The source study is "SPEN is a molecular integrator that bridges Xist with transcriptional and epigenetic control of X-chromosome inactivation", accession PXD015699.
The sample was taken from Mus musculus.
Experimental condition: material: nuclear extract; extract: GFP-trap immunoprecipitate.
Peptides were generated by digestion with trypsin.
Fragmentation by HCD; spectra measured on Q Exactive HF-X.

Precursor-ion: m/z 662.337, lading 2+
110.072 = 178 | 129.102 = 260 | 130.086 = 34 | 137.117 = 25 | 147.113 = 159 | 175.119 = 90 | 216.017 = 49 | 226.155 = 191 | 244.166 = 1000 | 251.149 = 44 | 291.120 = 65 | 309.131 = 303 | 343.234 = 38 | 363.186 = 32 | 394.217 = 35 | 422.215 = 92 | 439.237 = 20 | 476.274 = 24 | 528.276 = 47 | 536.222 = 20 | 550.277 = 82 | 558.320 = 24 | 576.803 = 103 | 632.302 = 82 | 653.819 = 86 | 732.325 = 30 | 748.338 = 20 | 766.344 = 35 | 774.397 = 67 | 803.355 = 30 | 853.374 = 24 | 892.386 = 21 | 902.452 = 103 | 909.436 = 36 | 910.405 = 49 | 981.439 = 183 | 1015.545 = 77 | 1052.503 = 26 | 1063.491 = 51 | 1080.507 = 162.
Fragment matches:
m/z 110.072: Imm-H
m/z 129.102: y1-H2O
m/z 130.086: y1-NH3
m/z 147.113: y1
m/z 226.155: y2-H2O
m/z 244.166: y2
m/z 251.149: HL internal
m/z 291.120: b3-H2O
m/z 309.131: b3
m/z 343.234: y3
m/z 394.217: a4
m/z 422.215: b4
m/z 550.277: b5
m/z 558.320: y6
m/z 576.803: y11²⁺
m/z 653.819: parent-NH3²⁺
m/z 748.338: b7-H2O
m/z 766.344: b7
m/z 774.397: y8
m/z 853.374: b8
m/z 892.386: b9-H2O
m/z 902.452: y9
m/z 910.405: b9
m/z 981.439: b10
m/z 1015.545: y10
m/z 1063.491: b11-NH3
m/z 1080.507: b11
Possible sequences:
  NGHLQSESGAVPK	99%
Molecular formula: C55H90N18O20
Monoisotopic mass: 1322.6579 Da
Explained intensity: 87%
From protein: Spastin (Spast, Q9QYY8)
Residues: 220-232
Species: Mus musculus
Neutral mass: 1322.659 Da